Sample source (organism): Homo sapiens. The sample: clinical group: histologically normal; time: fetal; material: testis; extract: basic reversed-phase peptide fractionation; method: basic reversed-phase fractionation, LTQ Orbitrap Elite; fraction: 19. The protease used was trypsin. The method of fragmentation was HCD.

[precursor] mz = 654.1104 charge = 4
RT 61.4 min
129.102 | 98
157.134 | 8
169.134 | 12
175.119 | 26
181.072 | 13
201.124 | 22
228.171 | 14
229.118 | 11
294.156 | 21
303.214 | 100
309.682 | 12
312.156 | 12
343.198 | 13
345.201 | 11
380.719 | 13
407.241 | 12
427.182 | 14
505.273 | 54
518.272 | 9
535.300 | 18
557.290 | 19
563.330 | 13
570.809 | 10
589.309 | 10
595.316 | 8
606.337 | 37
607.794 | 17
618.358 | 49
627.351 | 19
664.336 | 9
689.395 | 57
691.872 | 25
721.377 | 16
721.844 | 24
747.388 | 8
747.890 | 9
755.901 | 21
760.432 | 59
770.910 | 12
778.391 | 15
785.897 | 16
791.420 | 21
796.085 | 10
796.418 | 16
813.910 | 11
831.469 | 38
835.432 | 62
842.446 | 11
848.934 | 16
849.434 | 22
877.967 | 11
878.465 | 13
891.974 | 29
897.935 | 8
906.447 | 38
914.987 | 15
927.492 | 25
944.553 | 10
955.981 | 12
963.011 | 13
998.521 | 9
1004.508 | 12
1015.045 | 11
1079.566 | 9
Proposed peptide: VKDLESLFHRSEVELAAALSDKR
Probability correct: 0.99
Calculated monoisotopic mass: 2612.3922 Da
Mass error: +7.8 ppm
Intensity explained: 54%
Organism: Homo sapiens
Peak annotations: 175.119 y1; 303.214 y2; 505.273 y4; 618.358 y5; 309.682 y5^2+; 689.395 y6; 345.201 y6^2+; 760.432 y7; 380.719 y7^2+; 831.469 y8; 944.553 y9; 914.987 y16^2+; 1015.045 y18^2+; 1079.566 y19^2+; 796.085 y21^3+; 228.171 b2; 343.198 b3; 721.377 b12^2+; 770.910 b13^2+; 835.432 b14^2+; 557.290 b14^3+; 891.974 b15^2+; 927.492 b16^2+; 963.011 b17^2+; 998.521 b18^2+; 201.124 int SL; 229.118 int DL; 796.418 y21^3+ isotope